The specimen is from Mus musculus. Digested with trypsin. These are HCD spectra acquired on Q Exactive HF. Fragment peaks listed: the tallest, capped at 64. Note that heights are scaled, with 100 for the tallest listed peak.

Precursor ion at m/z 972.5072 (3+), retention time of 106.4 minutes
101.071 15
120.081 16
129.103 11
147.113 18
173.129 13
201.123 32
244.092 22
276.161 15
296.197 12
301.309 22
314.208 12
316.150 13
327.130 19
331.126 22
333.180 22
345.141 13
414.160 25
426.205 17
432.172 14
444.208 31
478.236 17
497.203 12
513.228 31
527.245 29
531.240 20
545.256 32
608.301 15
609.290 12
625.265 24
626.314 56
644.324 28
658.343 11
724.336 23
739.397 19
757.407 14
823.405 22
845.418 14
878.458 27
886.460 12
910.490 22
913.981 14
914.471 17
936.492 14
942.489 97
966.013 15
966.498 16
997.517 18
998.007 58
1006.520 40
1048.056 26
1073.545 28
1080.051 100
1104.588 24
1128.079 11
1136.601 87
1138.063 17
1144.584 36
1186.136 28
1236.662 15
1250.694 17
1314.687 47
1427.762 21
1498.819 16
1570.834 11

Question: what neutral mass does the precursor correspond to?
Evaluating 3 × (m/z − 1.00728) gives 2914.500 Da.

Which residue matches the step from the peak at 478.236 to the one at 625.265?
Difference 147.029, in line with methionine (M) with oxidation (residue mass 147.035).

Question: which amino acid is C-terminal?
Lysine [K].

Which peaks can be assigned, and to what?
[(147.113, "y1 +K"), (478.236, "y4 +AME"), (625.265, "y5 +M[Oxidation]"), (724.336, "y6 +V"), (823.405, "y7 +V"), (936.492, "y8 +L"), (1073.545, "y9 +H"), (1144.584, "y10 +A"), (1314.687, "y12 +GI"), (1427.762, "y13 +L"), (1498.819, "y14 +A"), (878.458, "y17^2+ +GEA"), (913.981, "y18^2+ +A"), (942.489, "y19^2+ +G"), (1006.520, "y20^2+ +Q"), (1080.051, "y21^2+ +F"), (1136.601, "y22^2+ +L"), (1186.136, "y23^2+ +V"), (1236.662, "y24^2+ +T"), (201.123, "b2 +LS"), (316.150, "b3 +D"), (444.208, "b4 +Q"), (545.256, "b5 +T"), (644.324, "b6 +V"), (757.407, "b7 +L"), (129.103, "y1-H2O"), (1250.694, "y12-CH4SO"), (910.490, "y19-CH4SO^2+"), (997.517, "y20-H2O^2+"), (998.007, "y20-NH3^2+"), (1048.056, "y21-CH4SO^2+"), (1104.588, "y22-CH4SO^2+"), (1128.079, "y22-NH3^2+"), (527.245, "b5-H2O"), (626.314, "b6-H2O"), (739.397, "b7-H2O"), (886.460, "b8-H2O"), (173.129, "a2"), (966.498, "prec-H2O^3+"), (244.092, "int DQ"), (296.197, "int TVL-H2O"), (314.208, "int TVL"), (327.130, "int DQT-H2O"), (331.126, "int SDQ"), (345.141, "int DQT"), (432.172, "int SDQT"), (101.071, "imm. Q"), (120.081, "imm. F")]

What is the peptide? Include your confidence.
LSDQTVLFQGAGEAALGIAHLVVM[Oxidation]AMEK, probability 0.95

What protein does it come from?
NADP-dependent malic enzyme (Me1, P06801), residues 292 to 319.

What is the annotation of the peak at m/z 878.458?
The annotation at m/z 878.458 is y17^2+, which stands for the last 17 residues (GEAALGIAHLVVMAMEK), charge 2+.

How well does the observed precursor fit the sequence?
Theoretical m/z = 972.5050, thus error = +2.2 ppm.

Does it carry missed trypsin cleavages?
No missed cleavages.